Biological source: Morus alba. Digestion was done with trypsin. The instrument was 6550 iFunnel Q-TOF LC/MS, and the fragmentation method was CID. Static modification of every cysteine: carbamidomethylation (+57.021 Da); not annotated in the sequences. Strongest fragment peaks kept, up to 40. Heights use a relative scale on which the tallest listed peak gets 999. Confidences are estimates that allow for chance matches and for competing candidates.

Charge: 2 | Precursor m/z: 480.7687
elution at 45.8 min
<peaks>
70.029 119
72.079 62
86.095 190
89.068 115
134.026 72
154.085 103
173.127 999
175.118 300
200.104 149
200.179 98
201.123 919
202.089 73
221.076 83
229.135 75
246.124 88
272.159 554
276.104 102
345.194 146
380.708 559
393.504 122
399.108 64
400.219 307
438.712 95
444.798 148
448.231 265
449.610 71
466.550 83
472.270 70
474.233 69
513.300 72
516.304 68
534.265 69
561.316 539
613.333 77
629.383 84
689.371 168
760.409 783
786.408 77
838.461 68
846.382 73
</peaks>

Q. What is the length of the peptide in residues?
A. It contains 8 residues.

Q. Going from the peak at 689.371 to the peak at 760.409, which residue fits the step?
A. The gap is 71.038, which matches alanine (A), residue mass 71.037.

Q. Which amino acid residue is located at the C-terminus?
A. R, that is, arginine.

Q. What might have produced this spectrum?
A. SLAQICLR - 98%

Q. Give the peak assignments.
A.
173.127: a(2)
201.123: b(2)
760.409: y(6)
380.708: y(6) 2+
272.159: b(3)
561.316: y(4)
400.219: b(4)
175.118: y(1)
448.231: y(3)
86.095: immonium L/I
689.371: y(5)
200.104: int(AQ)
345.194: y(5) 2+
786.408: b(7)
513.300: b(5)

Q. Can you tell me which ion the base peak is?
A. m/z 173.127 = a(2); the first 2 residues (SL), charge 1+, minus CO.